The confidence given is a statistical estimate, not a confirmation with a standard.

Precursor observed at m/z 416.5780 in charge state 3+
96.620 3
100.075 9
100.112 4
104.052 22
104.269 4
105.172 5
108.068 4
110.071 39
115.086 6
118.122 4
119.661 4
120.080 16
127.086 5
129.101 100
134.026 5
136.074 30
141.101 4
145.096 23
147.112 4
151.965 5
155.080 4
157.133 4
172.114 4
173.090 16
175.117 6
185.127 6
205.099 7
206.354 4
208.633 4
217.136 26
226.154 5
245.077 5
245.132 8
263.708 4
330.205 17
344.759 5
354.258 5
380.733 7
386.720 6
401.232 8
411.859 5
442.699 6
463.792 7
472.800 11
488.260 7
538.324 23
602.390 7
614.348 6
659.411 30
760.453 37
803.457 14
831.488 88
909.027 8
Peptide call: ATMLATGGNRKK [99%]
Elemental formula: C51H94N18O16S; Explained intensity: 65%; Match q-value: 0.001; Protein match: Growth hormone-inducible transmembrane protein (GHITM, Q9H3K2); Location: 334-345; Taxon: Homo sapiens; Observed mass: 1246.712 Da
Fragment matches: 104.052 (Imm-M); 129.101 (y(1)-H2O+); 145.096 (a(2)+); 147.112 (y(1)+); 155.080 (b(2)-H2O+); 157.133 (internal LA-CO); 173.090 (b(2)+); 185.127 (internal LA); 217.136 (internal ML-CO); 245.132 (internal ML); 330.205 (y(6)++); 380.733 (y(7)++); 463.792 (y(9)-H2O++); 472.800 (y(9)++); 488.260 (b(5)+); 538.324 (y(10)++); 602.390 (y(5)+); 659.411 (y(6)+); 760.453 (y(7)+); 831.488 (y(8)+)

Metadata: Sample origin: Homo sapiens. Experimental condition: material: leukemic blasts; clinical group: acute myeloid leukemia; extract: MHC class I peptides. The peptides were measured without protease digestion. The experiment used Q Exactive HF as its mass spectrometer.